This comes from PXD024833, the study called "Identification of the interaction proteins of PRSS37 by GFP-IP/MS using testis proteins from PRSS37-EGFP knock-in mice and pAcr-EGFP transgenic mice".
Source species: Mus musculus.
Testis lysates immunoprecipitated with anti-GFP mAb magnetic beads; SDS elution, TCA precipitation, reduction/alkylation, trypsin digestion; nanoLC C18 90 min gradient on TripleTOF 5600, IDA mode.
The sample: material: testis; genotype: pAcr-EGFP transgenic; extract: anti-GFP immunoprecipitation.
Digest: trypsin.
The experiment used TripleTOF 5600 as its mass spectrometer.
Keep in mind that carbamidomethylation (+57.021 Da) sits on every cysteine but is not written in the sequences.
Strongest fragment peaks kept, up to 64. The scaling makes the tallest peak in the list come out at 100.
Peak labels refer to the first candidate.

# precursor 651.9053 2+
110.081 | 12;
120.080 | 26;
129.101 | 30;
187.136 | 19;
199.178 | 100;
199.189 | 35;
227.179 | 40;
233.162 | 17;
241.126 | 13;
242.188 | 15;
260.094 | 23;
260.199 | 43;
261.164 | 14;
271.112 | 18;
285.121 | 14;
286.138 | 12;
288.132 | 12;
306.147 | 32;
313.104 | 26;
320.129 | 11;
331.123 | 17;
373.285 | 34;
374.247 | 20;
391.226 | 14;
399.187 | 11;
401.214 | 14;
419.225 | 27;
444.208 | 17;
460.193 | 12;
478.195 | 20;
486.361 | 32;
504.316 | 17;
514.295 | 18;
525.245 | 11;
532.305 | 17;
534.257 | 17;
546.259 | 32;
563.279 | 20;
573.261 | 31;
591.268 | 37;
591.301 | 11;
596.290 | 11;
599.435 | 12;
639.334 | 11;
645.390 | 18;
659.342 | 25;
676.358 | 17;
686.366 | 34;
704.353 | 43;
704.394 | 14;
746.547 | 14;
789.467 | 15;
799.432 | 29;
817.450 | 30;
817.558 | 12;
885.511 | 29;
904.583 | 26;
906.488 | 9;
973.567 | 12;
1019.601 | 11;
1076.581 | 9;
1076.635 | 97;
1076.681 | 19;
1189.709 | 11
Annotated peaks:
y2 +LK: 260.199
y3 +I: 373.285
y4 +L: 486.361
y7 +AFL: 817.558
y8 +S: 904.583
y9 +D: 1019.601
y10 +G: 1076.635
y11 +I: 1189.709
b2 +II: 227.179
b7: 704.353
b8 +L: 817.450
y1-H2O: 129.101
y2-H2O: 242.188
b8-H2O: 799.432
a2: 199.178
int(IGD): 286.138
int(SAF-H2O): 288.132
int(SAF): 306.147
int(GDSA): 331.123
int(SAFL): 419.225
immonium F: 120.080
Possible identities:
#1 IIGDSAFLLILK - 0.99
Modified residues: none
Molecular formula: C63H107N13O16
Monoisotopic mass: 1301.7959 Da
Mass error: +0.1 ppm
Taxon: Mus musculus
Observed mass: 1301.796 Da
Order not fixed by the main ion series: A6-F7, L11-K12